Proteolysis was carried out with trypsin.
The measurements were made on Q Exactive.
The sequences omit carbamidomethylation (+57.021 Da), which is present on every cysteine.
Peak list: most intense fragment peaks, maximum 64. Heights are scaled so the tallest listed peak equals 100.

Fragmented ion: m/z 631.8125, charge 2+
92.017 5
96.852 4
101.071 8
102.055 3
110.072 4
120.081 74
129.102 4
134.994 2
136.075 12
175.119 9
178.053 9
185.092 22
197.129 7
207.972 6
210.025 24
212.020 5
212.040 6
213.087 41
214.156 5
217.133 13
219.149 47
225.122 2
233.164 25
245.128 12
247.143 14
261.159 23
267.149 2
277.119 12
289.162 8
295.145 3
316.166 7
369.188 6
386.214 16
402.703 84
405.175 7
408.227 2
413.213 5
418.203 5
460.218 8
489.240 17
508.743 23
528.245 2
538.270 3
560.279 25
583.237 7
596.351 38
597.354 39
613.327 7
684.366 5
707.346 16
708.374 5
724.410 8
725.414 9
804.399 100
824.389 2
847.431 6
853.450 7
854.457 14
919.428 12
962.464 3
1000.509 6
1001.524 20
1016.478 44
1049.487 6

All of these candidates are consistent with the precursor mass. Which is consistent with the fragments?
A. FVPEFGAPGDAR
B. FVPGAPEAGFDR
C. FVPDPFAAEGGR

C fits best. The number of matched b and y ions is 7 for A, 6 for B and 13 for C.

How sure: 0.99
Assigned peaks:
| m/z | ion |
|---|---|
| 102.055 | imm. E |
| 120.081 | imm. F |
| 175.119 | y1 |
| 185.092 | int. PD-CO |
| 197.129 | int. VP |
| 213.087 | int. PD |
| 217.133 | int. PF-CO |
| 219.149 | a2 |
| 245.128 | int. PF |
| 247.143 | b2 |
| 289.162 | y3 |
| 316.166 | int. PFA |
| 402.703 | y8++ |
| 418.203 | y4 |
| 460.218 | y9++ |
| 489.240 | y5 |
| 508.743 | y10++ |
| 528.245 | int. PDPFA |
| 538.270 | b5-H2O |
| 560.279 | y6 |
| 707.346 | y7 |
| 804.399 | y8 |
| 919.428 | y9 |
| 1016.478 | y10 |
Looks chimeric with: LFFEQPIPNR (2+), giving b2 261.159, y3 386.214, b3 408.227, y5 596.351, y6 724.410, y7 853.450